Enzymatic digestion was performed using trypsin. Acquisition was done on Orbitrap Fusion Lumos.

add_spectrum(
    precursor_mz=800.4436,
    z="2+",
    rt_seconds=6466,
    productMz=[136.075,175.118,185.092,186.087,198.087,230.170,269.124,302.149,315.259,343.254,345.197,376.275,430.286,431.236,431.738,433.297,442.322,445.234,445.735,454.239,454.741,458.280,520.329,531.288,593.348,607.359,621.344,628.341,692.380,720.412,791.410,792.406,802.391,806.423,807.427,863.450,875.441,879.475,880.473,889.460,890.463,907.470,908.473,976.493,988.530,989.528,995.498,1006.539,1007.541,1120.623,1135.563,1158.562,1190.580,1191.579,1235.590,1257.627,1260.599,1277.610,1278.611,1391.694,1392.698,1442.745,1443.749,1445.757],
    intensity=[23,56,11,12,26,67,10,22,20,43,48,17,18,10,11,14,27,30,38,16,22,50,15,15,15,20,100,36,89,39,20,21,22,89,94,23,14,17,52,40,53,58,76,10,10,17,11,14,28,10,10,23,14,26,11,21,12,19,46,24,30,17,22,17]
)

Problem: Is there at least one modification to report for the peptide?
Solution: Yes, specifically a TMT 6/10/11-plex tag on the N-terminus and a TMT 6/10/11-plex tag on K10.

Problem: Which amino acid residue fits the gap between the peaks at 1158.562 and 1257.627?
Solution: The residue matching the gap of 99.065 is valine (V), residue mass 99.068.

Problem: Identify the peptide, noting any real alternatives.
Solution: {"[TMT6plex]-LVYDSWSSGK[TMT6plex]": 0.99}

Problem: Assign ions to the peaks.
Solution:
imm. Y: 136.075
intact tag: 230.170
a1: 315.259
b1: 343.254
y1: 376.275
y6-H2O²⁺: 431.738
y2: 433.297
b2: 442.322
y3: 520.329
y4: 607.359
b4: 720.412
y6-NH3: 863.450
y6: 880.473
y7: 995.498
y8: 1158.562
y9: 1257.627